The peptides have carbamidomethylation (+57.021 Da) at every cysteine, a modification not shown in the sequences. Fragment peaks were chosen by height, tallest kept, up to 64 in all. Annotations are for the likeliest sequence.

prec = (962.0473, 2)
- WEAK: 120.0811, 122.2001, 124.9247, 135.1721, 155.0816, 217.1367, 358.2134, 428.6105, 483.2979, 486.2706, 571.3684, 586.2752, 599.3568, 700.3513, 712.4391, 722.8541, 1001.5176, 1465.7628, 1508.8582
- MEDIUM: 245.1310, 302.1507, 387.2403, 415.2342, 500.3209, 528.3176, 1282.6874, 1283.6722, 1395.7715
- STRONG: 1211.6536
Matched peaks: [(120.0811, "imm(F)"), (155.0816, "b2"), (302.1507, "b3"), (358.2134, "internal PFL"), (387.2403, "a4"), (415.2342, "b4"), (500.3209, "a5"), (528.3176, "b5"), (586.2752, "y4-NH3"), (700.3513, "y5"), (712.4391, "b7"), (1001.5176, "y8"), (1211.6536, "y10"), (1282.6874, "y11"), (1395.7715, "y12"), (1508.8582, "y13")]
Best candidate: GPFLIIAPLSTIPNWQR
ID confidence: 99%
Mods: none
Calculated mass: 1922.0778 Da
Bonds covered: 8 of 16
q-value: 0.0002
Order not fixed by the main ion series: G1-P2, P8-L9, S10-I12, P13-R17

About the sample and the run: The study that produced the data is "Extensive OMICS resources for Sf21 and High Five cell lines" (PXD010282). Species listed for the study: Spodoptera frugiperda and Trichoplusia ni. Experimental condition: strain: High Five; material: cells; extract: tryptic peptides, high pH reversed-phase prefractionated; method: MaxQuant Andromeda peak list, HCD FTMS. Proteolysis was carried out with trypsin. Fragments with a clear isotope pattern were recalculated as singly charged ions.